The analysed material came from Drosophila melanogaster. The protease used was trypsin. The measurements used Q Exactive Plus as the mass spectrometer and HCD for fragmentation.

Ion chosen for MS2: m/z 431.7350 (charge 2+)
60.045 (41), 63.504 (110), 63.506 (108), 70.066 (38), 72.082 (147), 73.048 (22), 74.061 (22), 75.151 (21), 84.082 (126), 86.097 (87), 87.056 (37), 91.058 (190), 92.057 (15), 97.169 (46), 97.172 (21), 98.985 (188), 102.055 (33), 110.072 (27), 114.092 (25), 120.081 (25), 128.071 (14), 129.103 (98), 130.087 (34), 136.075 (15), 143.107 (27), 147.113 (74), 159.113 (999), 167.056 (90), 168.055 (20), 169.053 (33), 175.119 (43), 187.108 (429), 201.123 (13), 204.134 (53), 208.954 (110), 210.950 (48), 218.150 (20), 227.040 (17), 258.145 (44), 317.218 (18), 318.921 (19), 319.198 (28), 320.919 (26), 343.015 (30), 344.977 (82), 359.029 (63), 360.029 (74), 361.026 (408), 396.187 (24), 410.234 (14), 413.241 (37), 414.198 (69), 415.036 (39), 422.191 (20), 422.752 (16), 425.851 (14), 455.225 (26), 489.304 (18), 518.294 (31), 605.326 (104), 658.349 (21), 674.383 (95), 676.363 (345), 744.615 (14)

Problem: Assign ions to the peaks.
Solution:
* 147.113 = y1
* 204.134 = y2
* 317.218 = y3
* 518.294 = y6
* 605.326 = y7
* 676.363 = y8
* 187.108 = b2
* 258.145 = b3
* 129.103 = y1-H2O
* 130.087 = y1-NH3
* 658.349 = y8-H2O
* 60.045 = a1
* 159.113 = a2
* 201.123 = internal SI
* 72.082 = immonium V
* 84.082 = immonium K-NH3
* 86.097 = immonium L/I

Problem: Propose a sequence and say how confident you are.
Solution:
1. SVASGGSIGK: 99%

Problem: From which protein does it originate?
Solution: MIP06744p (raptor-RA, C3KKC3), residues 1378 to 1387; number of other genes with the same peptide: 2.

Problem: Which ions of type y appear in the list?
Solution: y1, y2, y3, y6, y7 and y8.

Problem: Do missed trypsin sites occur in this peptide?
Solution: There are none.